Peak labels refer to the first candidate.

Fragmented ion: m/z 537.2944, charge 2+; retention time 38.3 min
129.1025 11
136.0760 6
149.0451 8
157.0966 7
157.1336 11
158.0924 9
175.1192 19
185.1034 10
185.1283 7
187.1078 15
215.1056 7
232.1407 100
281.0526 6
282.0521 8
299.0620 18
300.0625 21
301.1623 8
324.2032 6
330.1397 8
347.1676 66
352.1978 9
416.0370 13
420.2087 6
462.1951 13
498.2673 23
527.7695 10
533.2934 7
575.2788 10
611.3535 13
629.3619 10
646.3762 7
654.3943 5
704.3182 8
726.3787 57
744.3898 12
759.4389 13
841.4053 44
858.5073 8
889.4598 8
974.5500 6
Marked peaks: 157.1336 a2, 129.1025 y1-H2O, 889.4598 y8, 533.2934 y5, 646.3762 y6, 185.1283 b2, 420.2087 y4
Putative peptide: LANEIIDASK, probability 90%
Mods: none
Elemental formula: C46H80N12O17
Mass error: -2.0 ppm
Share of listed intensity explained: 9%
Bond coverage: 4 of 9
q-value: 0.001
Precursor neutral mass: 1072.574 Da
Order taken from the database: L1-A2, N3-E4, D7-K10

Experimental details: Sample details: organism: Undaria pinnatifida; medium: Provasoli enriched seawater; extract: acid-extracted histones, in-gel trypsin digest; method: Orbitrap Astral, data-dependent acquisition. Digestion protease: trypsin. Spectra were acquired by HCD fragmentation.